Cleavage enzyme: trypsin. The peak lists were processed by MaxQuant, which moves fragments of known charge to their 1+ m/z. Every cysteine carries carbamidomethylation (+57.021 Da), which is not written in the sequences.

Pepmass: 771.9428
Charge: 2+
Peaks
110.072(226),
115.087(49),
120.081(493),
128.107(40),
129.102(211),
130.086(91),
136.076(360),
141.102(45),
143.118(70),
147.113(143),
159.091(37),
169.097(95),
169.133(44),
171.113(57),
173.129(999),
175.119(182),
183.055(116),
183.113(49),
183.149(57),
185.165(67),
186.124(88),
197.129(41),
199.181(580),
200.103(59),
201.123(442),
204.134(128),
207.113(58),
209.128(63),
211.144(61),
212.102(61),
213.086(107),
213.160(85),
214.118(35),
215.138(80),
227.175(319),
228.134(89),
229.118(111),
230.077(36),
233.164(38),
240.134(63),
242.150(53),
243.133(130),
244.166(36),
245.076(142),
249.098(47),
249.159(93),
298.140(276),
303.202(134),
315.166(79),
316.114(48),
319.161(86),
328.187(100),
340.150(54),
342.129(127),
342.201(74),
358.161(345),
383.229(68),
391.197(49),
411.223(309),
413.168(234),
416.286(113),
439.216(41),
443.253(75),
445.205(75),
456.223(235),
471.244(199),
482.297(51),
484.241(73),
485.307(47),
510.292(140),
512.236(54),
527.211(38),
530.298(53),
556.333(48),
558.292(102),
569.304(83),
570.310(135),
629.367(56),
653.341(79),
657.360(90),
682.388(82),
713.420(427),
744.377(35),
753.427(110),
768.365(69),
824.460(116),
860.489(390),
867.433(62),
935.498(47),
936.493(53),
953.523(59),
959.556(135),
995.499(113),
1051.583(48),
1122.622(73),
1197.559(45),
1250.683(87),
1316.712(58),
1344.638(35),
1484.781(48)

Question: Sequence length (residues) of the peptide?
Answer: Residues: 14.

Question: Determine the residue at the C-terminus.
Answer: Residue: lysine (K).

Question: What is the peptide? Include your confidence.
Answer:
- ILEDLVFPAEIVGK, secure, 99%

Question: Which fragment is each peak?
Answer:
| m/z | ion |
|---|---|
| 120.081 | immonium F |
| 129.102 | y1-H2O |
| 130.086 | y1-NH3 |
| 147.113 | y1 |
| 186.124 | y2-H2O |
| 199.181 | a2 |
| 204.134 | y2 |
| 227.175 | b2 |
| 298.140 | internal PAE |
| 303.202 | y3 |
| 328.187 | internal DLV |
| 340.150 | internal LED-H2O |
| 342.201 | internal EIV |
| 358.161 | internal LED |
| 411.223 | internal PAEI |
| 416.286 | y4 |
| 443.253 | a4 |
| 445.205 | internal FPAE |
| 471.244 | b4 |
| 510.292 | internal PAEIV |
| 713.420 | y7 |
| 860.489 | y8 |
| 959.556 | y9 |
| 1316.712 | y12 |